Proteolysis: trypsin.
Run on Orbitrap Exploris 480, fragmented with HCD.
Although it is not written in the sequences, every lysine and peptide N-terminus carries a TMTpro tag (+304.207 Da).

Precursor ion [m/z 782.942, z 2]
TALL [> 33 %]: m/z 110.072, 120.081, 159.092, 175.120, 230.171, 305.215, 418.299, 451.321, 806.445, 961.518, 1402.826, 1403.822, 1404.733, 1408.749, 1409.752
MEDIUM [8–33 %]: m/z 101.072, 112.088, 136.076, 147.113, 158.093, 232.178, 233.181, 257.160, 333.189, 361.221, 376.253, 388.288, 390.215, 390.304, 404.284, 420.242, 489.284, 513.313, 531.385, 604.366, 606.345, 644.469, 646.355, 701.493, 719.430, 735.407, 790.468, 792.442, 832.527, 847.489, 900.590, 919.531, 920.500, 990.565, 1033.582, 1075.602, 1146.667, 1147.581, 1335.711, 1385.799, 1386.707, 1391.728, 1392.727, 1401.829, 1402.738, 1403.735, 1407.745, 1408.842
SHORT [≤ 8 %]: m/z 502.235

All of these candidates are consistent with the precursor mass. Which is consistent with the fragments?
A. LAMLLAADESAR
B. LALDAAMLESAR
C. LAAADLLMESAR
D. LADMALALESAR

Choice D, LADMALALESAR. Matched b and y fragment ions: 4 for A, 5 for B, 4 for C and 11 for D.

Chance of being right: 99%
Fragment matches:
175.120  y1
333.189  y3
646.355  y6
961.518  y9
1147.581  y11
418.299  b1
604.366  b3
735.407  b4
806.445  b5
919.531  b6
990.565  b7
158.093  y1-NH3
390.304  a1
112.088  R-NH3 immonium
305.215  whole tag